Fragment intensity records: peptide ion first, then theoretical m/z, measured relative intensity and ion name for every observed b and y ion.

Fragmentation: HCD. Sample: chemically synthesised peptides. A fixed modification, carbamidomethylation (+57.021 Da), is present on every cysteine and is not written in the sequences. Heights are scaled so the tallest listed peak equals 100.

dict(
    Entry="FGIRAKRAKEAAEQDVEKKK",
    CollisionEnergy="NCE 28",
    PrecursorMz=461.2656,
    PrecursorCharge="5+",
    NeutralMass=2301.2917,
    Mz=[557.969, 316.211, 532.345, 476.941, 433.926, 519.627, 147.113, 410.247, 537.793, 714.907, 275.208, 386.568, 403.303, 437.753, 502.275, 514.827, 579.349, 614.867, 631.414, 650.386, 746.441, 573.312, 836.450],
    abundance=[100, 50, 33, 28, 22, 22, 17, 17, 17, 17, 11, 11, 11, 11, 11, 11, 11, 11, 11, 11, 11, 6, 6],
    assignment=["b15+++", "y5++", "y4", "b13+++", "b12+++", "b14+++", "y1", "b11+++", "y9++", "b13++", "y2", "b10+++", "y3", "y7++", "y8++", "b9++", "b10++", "b11++", "y5", "b12++", "y6", "y10++", "b15++"]
)

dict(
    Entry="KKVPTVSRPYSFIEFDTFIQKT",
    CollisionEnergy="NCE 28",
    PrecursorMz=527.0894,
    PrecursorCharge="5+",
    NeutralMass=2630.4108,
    Mz=[695.896, 816.959, 752.438, 489.303, 636.372, 129.102, 248.160, 376.219, 948.007, 666.023, 544.975, 622.362, 356.266, 737.419, 890.493, 318.689, 120.066, 245.155, 369.213, 632.340, 852.446, 999.515, 464.266, 501.961, 998.531, 257.197, 415.243, 448.787, 578.846, 593.998, 1072.065, 327.221, 554.366],
    abundance=[100, 85, 70, 53, 28, 25, 25, 22, 18, 15, 14, 14, 13, 13, 11, 10, 8, 8, 6, 6, 6, 6, 5, 5, 5, 4, 3, 2, 2, 2, 2, 1, 1],
    assignment=["b12++", "b14++", "b13++", "y4", "y5", "b2++", "y2", "y3", "b16++", "b17+++", "b14+++", "b11++", "b3", "y6", "b15++", "y5++", "y1", "y4++", "y6++", "b16+++", "y7", "y8", "b12+++", "b13+++", "b17++", "b2", "b11+++", "b8++", "b10++", "b15+++", "b18++", "b6++", "b5"]
)

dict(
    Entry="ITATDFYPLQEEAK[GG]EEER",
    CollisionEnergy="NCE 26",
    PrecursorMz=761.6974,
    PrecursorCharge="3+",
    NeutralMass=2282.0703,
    Mz=[736.355, 817.886, 1471.702, 215.139, 1034.977, 999.458, 1133.507, 891.421, 562.247, 948.934, 875.422, 1004.464, 1085.500, 804.385, 1261.566, 631.286, 304.162, 175.119, 433.204, 502.251, 812.383, 387.224, 649.319, 438.215, 687.828, 1374.650, 1634.766, 286.176, 402.696, 502.736, 567.257, 990.465],
    abundance=[100, 43, 39, 36, 25, 17, 15, 14, 12, 12, 11, 11, 11, 9, 9, 8, 7, 5, 5, 5, 5, 4, 4, 3, 3, 3, 3, 2, 2, 2, 2, 2],
    assignment=["y11++", "y12++", "y11", "b2", "y16++", "y15++", "y8", "y13++", "y4", "y14++", "y6", "y7", "y17++", "y5", "y9", "y9++", "y2", "y1", "y3", "b5", "b7", "b4", "b6", "y6++", "y10++", "y10", "y12", "b3", "y5++", "y7++", "y8++", "b16++"]
)

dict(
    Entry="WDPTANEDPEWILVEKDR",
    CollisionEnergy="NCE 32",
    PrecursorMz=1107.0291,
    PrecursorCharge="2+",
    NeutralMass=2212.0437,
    Mz=[1284.695, 956.476, 759.436, 1399.722, 547.283, 646.352, 872.520, 175.119, 418.241, 1058.599, 1528.764, 1642.807, 302.114, 857.426, 571.251, 1013.989, 642.851, 814.337, 929.364, 1713.844, 290.146, 907.950, 500.214, 685.294, 821.907, 1187.642, 1814.892, 1911.945],
    abundance=[100, 96, 24, 20, 19, 14, 12, 11, 11, 11, 10, 10, 9, 7, 6, 6, 5, 5, 5, 5, 4, 4, 2, 2, 2, 2, 2, 2],
    assignment=["y10", "y16++", "y6", "y11", "y4", "y5", "y7", "y1", "y3", "y8", "y12", "y13", "b2", "y14++", "b5", "y17++", "y10++", "b7", "b8", "y14", "y2", "y15++", "b4", "b6", "y13++", "y9", "y15", "y16"]
)

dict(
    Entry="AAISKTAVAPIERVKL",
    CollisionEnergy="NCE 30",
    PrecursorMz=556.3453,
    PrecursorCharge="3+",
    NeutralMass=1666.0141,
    Mz=[427.777, 854.546, 742.446, 644.409, 706.435, 643.377, 813.483, 463.295, 757.493, 762.977, 471.293, 925.583, 143.081, 132.102, 343.198, 662.919, 598.872, 260.197, 768.467, 256.166, 371.727, 572.340, 515.366, 798.496, 407.245, 1024.651, 455.771, 512.829, 548.348, 654.885, 704.420, 1095.688, 1196.736, 258.187, 322.708],
    abundance=[100, 72, 27, 25, 25, 23, 22, 20, 17, 13, 12, 12, 11, 9, 9, 8, 7, 6, 6, 5, 5, 5, 4, 4, 3, 3, 2, 2, 2, 2, 2, 2, 2, 1, 1],
    assignment=["y7++", "y7", "b8", "y5", "y13++", "b7", "b9", "y8++", "y6", "y14++", "b5", "y8", "b2", "y1", "b4", "y12++", "y11++", "y2", "b15++", "b3", "b8++", "b6", "y4", "y15++", "b9++", "y9", "b10++", "y9++", "y10++", "b13++", "b14++", "y10", "y11", "y4++", "y5++"]
)